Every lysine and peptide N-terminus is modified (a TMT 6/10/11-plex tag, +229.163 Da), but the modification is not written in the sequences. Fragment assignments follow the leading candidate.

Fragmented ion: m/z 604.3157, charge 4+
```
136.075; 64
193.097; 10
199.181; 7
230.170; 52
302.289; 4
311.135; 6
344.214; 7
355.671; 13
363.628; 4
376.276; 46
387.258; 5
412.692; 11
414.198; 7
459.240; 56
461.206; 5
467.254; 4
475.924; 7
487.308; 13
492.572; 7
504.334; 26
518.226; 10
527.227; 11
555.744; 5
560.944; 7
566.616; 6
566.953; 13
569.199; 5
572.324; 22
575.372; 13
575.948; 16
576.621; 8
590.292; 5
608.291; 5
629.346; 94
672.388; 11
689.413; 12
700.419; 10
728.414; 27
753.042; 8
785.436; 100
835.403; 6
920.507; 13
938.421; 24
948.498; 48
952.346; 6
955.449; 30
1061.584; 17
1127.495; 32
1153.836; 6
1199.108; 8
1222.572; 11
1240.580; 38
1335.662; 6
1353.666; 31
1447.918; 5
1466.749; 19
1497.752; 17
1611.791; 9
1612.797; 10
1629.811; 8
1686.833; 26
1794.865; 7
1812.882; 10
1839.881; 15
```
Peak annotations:
imm(Y)	136.075
tag ion	230.170
b1+	344.214
y1+	376.276
b2+	459.240
y2-NH3+	487.308
y2+	504.334
y7-NH3++	527.227
y8-NH3++	555.744
b3+	572.324
y3+	575.372
b4+	629.346
y4-NH3+	672.388
y4+	689.413
a5+	700.419
b5+	728.414
b6+	785.436
y13-NH3++	835.403
a7+	920.507
b7+	948.498
b8+	1061.584
y8+	1127.495
y9-H2O+	1222.572
y9+	1240.580
y10-H2O+	1335.662
y10+	1353.666
y11+	1466.749
b12+	1497.752
b13+	1611.791
y12-NH3+	1612.797
y12+	1629.811
y13+	1686.833
b15+	1839.881
Putative peptide: NDLGVGYLLIGDNNNAQK, carrying a calcium ion in place of two protons (+37.947 Da) at an undetermined site
Confidence in the match: 90%
Observed mass: 2413.234 Da

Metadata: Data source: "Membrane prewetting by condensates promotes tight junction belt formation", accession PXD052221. The biological material was derived from Canis lupus familiaris. Sample conditions: strain: MDCK-II. Digestion was done with trypsin. Instrument: Orbitrap Fusion Lumos.